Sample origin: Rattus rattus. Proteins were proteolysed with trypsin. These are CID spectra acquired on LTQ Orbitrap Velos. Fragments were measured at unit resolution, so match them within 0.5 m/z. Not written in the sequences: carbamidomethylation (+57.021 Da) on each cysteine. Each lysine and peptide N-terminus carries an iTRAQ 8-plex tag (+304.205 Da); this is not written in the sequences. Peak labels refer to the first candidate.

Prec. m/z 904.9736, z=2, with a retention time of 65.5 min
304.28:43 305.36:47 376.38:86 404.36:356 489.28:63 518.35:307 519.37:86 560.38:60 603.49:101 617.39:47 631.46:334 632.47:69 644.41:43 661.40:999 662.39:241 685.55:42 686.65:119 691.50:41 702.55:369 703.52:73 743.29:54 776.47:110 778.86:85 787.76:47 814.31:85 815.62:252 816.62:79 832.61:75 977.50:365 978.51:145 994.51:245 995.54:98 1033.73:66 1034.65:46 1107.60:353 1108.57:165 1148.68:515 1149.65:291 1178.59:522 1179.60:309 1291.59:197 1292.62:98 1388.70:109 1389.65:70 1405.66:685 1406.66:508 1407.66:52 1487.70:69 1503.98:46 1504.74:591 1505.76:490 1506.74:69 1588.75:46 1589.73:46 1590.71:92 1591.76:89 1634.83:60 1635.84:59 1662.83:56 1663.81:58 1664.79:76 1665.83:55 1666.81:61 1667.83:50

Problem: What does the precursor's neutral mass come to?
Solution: In daltons, 1807.933, from (m/z − 1.00728) × 2.

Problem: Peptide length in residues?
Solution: Number of residues: 13.

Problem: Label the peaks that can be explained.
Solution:
m/z 304.28: y2+
m/z 376.38: a1+
m/z 404.36: b1+
m/z 489.28: y4+
m/z 518.35: b2+
m/z 519.37: b2+ 13C
m/z 560.38: y5+
m/z 603.49: a3+
m/z 631.46: b3+
m/z 632.47: b3+ 13C
m/z 644.41: y6-NH3+
m/z 661.40: y6+
m/z 662.39: y6+ 13C
m/z 685.55: b4-NH3+
m/z 702.55: b4+
m/z 776.47: y7+
m/z 815.62: b5+
m/z 816.62: b5+ 13C
m/z 977.50: y8-NH3+
m/z 978.51: y8-NH3+ 13C
m/z 994.51: y8+
m/z 995.54: y8+ 13C
m/z 1033.73: b6+
m/z 1034.65: b6+ 13C
m/z 1107.60: y9+
m/z 1108.57: y9+ 13C
m/z 1148.68: b7+
m/z 1149.65: b7+ 13C
m/z 1178.59: y10+
m/z 1179.60: y10+ 13C
m/z 1291.59: y11+
m/z 1292.62: y11+ 13C
m/z 1388.70: y12-NH3+
m/z 1389.65: y12-NH3+ 13C
m/z 1405.66: y12+
m/z 1406.66: y12+ 13C
m/z 1487.70: b11-H2O+
m/z 1634.83: b12+
m/z 1635.84: b12+ 13C

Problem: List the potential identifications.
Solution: VNLAIW(diox)DTAGQER
Assignment confidence: 90%
Also possible: none found

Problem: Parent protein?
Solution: Ras-related protein Rab-21 (Rab21, Q6AXT5, Rattus norvegicus), residues 66 to 78.

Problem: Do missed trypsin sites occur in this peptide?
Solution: No missed cleavages.

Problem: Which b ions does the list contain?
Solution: b1, b2, b3, b4, b5, b6, b7 and b12.